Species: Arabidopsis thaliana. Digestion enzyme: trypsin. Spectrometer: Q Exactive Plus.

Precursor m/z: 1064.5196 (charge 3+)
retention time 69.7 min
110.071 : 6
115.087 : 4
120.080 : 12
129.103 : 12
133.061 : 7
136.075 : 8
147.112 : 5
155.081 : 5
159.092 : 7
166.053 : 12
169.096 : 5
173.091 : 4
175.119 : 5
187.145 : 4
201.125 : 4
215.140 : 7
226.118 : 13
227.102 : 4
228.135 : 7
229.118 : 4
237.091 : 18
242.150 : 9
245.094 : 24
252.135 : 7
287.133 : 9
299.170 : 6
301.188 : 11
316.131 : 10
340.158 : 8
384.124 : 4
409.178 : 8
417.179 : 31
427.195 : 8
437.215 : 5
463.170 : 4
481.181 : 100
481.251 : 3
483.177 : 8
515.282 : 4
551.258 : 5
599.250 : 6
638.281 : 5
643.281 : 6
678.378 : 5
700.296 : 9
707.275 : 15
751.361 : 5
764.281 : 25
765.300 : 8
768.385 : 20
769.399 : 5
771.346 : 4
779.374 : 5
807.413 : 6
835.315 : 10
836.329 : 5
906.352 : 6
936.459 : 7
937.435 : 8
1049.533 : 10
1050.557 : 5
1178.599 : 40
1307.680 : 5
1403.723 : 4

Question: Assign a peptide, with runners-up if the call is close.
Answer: LQLWHEELEPQNSLLDILNAAGPEPM(+15.99)AM(+15.99)
Probability correct: 0.99

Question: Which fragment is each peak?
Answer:
481.181: y4
1178.599: b9
417.179: y4-CH4SO
764.281: y7
245.094: internal PM(+15.99)
237.091: y2
707.275: y6
226.118: internal PQ
166.053: y1
1049.533: b8
316.131: internal PM(+15.99)A
700.296: y7-CH4SO
242.150: b2
427.195: internal PQNS
936.459: b7
228.135: internal LN
159.092: immonium W
110.071: immonium H
299.170: internal LNA
807.413: b6
906.352: y9
155.081: internal GP
678.378: b5
227.102: internal EP
463.170: y4-H2O
201.125: internal SL
229.118: internal LD
384.124: y3
173.091: y2-CH4SO
1403.723: b11

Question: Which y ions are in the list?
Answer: y1, y2, y3, y4, y6, y7 and y9.

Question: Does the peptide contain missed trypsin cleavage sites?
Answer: Missed cleavages: none.

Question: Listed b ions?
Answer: b2, b5, b6, b7, b8, b9 and b11.